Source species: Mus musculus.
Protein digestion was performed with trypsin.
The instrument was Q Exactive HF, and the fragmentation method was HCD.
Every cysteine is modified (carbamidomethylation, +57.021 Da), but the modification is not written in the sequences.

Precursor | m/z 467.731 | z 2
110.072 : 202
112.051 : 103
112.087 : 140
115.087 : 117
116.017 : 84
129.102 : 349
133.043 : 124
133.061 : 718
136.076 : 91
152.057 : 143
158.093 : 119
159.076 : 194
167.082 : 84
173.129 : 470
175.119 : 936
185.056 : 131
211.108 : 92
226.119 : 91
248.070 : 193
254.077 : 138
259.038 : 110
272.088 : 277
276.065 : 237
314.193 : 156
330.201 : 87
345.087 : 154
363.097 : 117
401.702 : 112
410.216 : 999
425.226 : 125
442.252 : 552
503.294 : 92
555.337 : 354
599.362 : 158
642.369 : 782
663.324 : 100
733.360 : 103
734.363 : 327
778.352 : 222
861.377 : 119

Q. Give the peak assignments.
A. y(1) +R = 175.119, y(5)^2 = 330.201, y(6)^2 +C = 410.216, b(2) +DC = 276.065, b(3) +S = 363.097, y(1)-17 = 158.093, y(2)-17 = 314.193, y(3)-17 = 442.252, y(4)-17 = 555.337, y(5)-17 = 642.369, y(6)-17^2 = 401.702, b(3)-18 = 345.087, a(2) = 248.070, immonium R-17 = 112.087, immonium C(cam) = 133.043

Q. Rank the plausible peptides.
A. DCSIQRR (confidence 0.95)

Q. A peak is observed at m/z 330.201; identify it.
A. The m/z 330.201 peak is y(5)^2, meaning the last 5 residues (SIQRR), charge 2+.

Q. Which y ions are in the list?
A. y1, y5 and y6.

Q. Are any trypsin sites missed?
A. 1 missed, following R6.

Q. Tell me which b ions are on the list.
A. b2 and b3.